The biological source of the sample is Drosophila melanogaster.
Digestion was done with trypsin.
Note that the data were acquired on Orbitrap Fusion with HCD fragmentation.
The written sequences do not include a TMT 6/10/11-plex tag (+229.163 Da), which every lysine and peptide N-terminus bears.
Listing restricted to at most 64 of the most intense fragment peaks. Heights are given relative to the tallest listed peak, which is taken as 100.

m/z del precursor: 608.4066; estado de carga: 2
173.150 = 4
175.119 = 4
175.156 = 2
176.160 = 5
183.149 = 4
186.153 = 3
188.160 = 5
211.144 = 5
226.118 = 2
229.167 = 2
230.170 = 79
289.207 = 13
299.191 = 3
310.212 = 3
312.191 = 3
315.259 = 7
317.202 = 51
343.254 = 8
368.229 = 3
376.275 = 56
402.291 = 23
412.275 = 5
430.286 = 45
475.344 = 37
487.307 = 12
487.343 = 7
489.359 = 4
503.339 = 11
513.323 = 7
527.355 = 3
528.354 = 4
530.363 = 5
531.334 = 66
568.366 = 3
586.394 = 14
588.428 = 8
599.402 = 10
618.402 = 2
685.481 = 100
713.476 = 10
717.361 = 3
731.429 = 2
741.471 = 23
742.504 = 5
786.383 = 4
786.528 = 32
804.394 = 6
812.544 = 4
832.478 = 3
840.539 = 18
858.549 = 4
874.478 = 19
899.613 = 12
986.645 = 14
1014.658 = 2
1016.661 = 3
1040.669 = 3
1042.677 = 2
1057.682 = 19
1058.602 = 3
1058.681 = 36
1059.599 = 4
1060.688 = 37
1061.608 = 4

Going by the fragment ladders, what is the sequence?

The neutral mass is 1214.799 Da for the 2+ precursor at m/z 608.4066.

y-ion series, C-terminus onward, starting at 19.018 (water plus a proton):
y1 376.275: +357.257 = K(+229.16)
y2 475.344: +99.069 = V
y3 588.428: +113.084 = L/I
y4 685.481: +97.053 = P
y5 786.528: +101.047 = T
y6 899.613: +113.085 = L/I
Interval from the last y ion to the full peptide (MH+): 316.19 = S with the terminal +229.16

Take a proton (1.007) as the start and read the b series from the N-terminus:
b1 317.202: +316.195 = S with the terminal +229.16
b2 430.286: +113.084 = L/I
b3 531.334: +101.048 = T
b5 741.471: +210.137 = a gap (could be L/I + P, in either order)
b6 840.539: +99.068 = V
From the final b ion to the full peptide (MH+, water subtracted): 357.26 = K(+229.16)

Result: SITPIVK, 1214.800 Da (calculated). Telling L from I takes more than these masses.

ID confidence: 99%
Ions assigned: 376.275 (y1) | 475.344 (y2) | 588.428 (y3) | 685.481 (y4) | 786.528 (y5) | 899.613 (y6) | 317.202 (b1) | 430.286 (b2) | 531.334 (b3) | 741.471 (b5) | 840.539 (b6) | 412.275 (b2-H2O) | 513.323 (b3-H2O) | 289.207 (a1) | 402.291 (a2) | 503.339 (a3) | 713.476 (a5) | 812.544 (a6) | 599.402 (precursor-H2O^2) | 183.149 (int. PI-CO) | 211.144 (int. PI) | 310.212 (int. PIV) | 312.191 (int. ITP) | 230.170 (tag ion)